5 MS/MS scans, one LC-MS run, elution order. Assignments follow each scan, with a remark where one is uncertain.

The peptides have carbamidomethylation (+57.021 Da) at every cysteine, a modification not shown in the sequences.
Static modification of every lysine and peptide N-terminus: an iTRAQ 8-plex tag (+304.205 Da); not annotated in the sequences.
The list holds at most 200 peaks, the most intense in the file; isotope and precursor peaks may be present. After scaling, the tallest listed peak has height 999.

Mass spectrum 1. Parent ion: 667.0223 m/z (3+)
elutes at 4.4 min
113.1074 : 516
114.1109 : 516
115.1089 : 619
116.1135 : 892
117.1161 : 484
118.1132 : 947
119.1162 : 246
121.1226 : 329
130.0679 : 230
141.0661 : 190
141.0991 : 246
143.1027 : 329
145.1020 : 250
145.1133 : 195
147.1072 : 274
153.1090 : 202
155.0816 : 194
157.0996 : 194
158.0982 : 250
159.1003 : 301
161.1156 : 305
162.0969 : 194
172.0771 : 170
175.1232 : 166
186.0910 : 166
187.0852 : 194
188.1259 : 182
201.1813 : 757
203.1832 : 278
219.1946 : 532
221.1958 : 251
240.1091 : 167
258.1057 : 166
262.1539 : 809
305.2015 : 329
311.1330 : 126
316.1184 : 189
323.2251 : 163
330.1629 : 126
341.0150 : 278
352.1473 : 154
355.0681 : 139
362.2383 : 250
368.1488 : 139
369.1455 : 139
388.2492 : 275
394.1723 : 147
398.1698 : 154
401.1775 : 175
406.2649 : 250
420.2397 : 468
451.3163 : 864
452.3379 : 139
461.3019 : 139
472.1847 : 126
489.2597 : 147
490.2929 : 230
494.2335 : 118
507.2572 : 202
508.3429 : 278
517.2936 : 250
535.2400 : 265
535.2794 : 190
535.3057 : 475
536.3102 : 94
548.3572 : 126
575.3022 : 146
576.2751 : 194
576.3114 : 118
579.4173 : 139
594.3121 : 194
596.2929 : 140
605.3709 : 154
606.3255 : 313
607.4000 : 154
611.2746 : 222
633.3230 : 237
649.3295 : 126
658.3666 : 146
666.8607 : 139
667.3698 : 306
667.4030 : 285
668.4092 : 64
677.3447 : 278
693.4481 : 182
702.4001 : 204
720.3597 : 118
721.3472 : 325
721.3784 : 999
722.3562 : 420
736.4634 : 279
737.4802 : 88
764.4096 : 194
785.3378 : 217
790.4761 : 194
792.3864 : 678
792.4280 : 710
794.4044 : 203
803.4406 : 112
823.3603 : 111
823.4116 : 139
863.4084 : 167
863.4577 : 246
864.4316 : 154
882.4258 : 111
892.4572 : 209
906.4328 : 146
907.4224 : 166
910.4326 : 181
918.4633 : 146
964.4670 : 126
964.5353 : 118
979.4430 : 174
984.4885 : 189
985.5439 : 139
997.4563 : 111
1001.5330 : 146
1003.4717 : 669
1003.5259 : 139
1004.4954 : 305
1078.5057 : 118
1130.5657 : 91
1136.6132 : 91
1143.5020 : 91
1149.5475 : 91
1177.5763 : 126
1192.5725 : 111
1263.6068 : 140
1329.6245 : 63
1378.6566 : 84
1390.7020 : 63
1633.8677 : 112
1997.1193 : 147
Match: unassigned
Neutral mass: 1998.045 Da

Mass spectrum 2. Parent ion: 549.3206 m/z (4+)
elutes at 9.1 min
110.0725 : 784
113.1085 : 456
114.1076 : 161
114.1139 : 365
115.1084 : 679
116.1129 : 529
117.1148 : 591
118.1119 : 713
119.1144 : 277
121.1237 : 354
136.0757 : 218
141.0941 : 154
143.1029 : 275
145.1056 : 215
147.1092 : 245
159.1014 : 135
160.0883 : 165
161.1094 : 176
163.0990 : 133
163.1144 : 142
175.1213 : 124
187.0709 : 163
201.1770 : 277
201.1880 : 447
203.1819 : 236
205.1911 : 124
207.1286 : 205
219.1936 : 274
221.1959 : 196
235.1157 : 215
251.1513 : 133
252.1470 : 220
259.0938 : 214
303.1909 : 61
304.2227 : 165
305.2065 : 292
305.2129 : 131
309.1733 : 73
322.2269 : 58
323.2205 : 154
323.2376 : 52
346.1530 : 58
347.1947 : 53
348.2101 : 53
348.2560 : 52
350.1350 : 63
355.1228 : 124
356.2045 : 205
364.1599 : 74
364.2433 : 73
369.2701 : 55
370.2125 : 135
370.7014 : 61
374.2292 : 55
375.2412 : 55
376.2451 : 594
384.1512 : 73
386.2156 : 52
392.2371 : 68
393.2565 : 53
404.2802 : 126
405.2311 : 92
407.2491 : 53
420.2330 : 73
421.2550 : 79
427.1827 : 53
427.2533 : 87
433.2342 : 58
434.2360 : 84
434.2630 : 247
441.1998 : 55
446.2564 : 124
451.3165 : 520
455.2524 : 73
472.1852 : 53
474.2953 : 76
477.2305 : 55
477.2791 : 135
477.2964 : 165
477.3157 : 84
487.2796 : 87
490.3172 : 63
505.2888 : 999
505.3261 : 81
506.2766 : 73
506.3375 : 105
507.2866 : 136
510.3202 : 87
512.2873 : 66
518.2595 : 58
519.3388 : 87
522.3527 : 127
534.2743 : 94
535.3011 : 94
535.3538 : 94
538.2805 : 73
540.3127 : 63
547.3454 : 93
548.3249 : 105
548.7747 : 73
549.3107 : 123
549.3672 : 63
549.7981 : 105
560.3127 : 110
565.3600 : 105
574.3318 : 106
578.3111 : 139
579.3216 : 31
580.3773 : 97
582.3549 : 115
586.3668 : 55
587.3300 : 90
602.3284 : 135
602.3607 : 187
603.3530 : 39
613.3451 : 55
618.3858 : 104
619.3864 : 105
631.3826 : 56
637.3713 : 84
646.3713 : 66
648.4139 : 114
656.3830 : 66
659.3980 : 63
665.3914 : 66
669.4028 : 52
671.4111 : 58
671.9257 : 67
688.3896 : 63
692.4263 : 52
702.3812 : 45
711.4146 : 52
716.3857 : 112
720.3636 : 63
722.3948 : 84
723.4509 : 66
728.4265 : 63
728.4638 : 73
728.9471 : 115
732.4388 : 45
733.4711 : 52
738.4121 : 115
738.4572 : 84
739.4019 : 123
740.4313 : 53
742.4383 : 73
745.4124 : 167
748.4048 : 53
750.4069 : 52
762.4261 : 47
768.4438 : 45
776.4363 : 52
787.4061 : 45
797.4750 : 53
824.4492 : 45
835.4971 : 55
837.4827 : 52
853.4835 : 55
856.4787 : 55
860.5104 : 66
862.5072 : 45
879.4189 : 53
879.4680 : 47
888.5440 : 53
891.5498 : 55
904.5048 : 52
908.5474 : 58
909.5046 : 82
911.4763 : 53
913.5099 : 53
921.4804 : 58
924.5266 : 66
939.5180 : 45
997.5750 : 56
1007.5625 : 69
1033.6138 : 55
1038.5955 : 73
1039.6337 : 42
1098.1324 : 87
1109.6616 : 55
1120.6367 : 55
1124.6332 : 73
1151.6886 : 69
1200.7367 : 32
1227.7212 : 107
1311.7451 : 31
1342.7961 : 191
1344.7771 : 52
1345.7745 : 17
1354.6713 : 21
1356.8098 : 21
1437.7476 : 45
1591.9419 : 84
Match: unknown
Neutral mass: 2193.253 Da

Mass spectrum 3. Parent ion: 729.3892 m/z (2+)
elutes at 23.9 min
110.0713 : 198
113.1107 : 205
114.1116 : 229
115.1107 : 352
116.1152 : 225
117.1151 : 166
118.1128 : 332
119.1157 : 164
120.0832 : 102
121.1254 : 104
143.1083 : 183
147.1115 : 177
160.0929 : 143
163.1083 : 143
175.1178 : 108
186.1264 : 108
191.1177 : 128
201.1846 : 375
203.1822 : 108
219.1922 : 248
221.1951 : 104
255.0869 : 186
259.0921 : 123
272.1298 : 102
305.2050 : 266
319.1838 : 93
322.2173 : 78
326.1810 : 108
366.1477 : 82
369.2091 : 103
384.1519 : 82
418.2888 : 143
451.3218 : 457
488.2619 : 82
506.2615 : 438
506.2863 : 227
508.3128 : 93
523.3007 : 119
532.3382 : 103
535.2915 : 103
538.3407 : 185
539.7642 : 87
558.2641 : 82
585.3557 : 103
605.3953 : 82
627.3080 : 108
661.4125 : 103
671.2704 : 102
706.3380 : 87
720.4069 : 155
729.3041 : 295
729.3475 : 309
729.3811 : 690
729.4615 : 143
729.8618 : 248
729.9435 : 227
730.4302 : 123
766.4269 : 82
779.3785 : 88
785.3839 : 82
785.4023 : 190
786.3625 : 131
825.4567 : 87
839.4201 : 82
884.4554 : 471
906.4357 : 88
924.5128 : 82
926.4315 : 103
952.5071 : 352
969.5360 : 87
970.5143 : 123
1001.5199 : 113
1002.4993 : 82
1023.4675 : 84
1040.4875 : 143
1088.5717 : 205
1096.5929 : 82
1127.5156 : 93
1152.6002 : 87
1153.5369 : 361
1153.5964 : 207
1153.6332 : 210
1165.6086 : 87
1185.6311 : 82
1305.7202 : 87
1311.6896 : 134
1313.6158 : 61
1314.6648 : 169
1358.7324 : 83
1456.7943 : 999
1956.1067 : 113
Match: LNFSADYPAR
ID confidence: 0.85
Share of listed intensity explained: 27%; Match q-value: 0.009; Neutral mass: 1456.764 Da
Marked peaks: 113.1107 [reporter ion]; 114.1116 [reporter ion]; 115.1107 [reporter ion]; 116.1152 [reporter ion]; 117.1151 [reporter ion]; 118.1128 [reporter ion]; 119.1157 [reporter ion]; 175.1178 [y1]; 326.1810 [y3-17]; 418.2888 [b1]; 488.2619 [y4-18]; 506.2615 [y4]; 532.3382 [b2]; 729.3811 [p(2+)]; 766.4269 [b4]; 779.3785 [y7]; 926.4315 [y8]; 952.5071 [b6]; 1023.4675 [y9-17]; 1040.4875 [y9]

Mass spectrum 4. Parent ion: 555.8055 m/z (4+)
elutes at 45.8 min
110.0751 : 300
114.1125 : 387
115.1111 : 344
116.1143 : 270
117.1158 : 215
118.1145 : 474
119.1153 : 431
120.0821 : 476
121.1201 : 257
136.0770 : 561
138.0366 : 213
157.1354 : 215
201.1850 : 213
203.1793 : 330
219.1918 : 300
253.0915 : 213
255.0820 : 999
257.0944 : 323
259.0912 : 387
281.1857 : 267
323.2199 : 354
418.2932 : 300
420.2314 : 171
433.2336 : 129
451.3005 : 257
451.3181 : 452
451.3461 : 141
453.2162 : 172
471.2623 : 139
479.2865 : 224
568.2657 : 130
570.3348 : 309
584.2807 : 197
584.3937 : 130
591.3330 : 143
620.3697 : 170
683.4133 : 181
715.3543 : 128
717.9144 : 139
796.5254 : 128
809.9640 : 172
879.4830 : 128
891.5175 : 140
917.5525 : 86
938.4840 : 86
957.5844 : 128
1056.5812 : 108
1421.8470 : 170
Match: none found
Neutral mass: 2219.193 Da

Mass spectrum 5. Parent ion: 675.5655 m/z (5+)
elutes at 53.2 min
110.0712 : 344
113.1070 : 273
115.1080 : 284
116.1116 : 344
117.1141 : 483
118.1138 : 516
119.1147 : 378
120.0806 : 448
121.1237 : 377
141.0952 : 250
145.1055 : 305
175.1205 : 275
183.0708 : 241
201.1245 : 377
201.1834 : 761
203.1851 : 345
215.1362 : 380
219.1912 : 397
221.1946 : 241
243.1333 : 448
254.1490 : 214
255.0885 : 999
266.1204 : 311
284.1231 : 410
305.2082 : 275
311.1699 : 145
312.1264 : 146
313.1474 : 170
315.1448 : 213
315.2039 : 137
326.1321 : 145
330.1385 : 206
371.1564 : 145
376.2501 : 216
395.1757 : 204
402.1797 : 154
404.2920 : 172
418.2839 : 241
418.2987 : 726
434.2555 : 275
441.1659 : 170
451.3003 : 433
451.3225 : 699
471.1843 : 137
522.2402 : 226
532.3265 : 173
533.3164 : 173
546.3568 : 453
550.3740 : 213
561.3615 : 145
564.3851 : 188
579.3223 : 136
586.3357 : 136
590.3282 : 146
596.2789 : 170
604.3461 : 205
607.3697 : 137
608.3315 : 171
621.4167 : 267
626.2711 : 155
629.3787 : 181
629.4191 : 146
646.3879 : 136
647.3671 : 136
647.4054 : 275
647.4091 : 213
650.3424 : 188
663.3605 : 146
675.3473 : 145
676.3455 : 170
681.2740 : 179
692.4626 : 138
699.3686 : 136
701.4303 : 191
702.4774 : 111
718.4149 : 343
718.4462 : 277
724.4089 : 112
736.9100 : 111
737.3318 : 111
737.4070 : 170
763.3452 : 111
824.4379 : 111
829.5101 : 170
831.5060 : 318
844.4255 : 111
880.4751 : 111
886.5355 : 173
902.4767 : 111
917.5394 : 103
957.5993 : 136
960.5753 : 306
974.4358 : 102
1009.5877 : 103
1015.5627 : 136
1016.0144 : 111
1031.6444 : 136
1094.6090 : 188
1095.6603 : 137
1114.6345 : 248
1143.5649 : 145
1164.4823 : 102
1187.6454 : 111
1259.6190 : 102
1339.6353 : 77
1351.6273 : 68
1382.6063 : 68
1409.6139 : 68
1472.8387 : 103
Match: LQTALEATVLEVDDVSYQHAGHAAVK
ID confidence: 0.90
Share of listed intensity explained: 27%; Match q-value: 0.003; Neutral mass: 3372.791 Da
Marked peaks: 110.0712 [imm H]; 113.1070 [reporter ion]; 115.1080 [reporter ion]; 116.1116 [reporter ion]; 117.1141 [reporter ion]; 118.1138 [reporter ion]; 119.1147 [reporter ion]; 418.2987 [b1]; 451.3225 [y1]; 546.3568 [b2]; 621.4167 [y3]; 647.4054 [b3]; 692.4626 [y4]; 718.4462 [b4]; 736.9100 [y11(2+)]; 737.4070 [y11(2+) isotope]; 829.5101 [y5]; 886.5355 [y6]; 957.5993 [y7]; 960.5753 [b6]; 1114.6345 [b8-18]

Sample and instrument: The sample derives from Arachis hypogaea. Conditions of this sample: run type: fraction series; material: shell; extract: high-pH reversed-phase peptide fraction; itraq channels: mixed treatment conditions. The proteins underwent trypsin digestion. MS/MS acquired on TripleTOF 5600.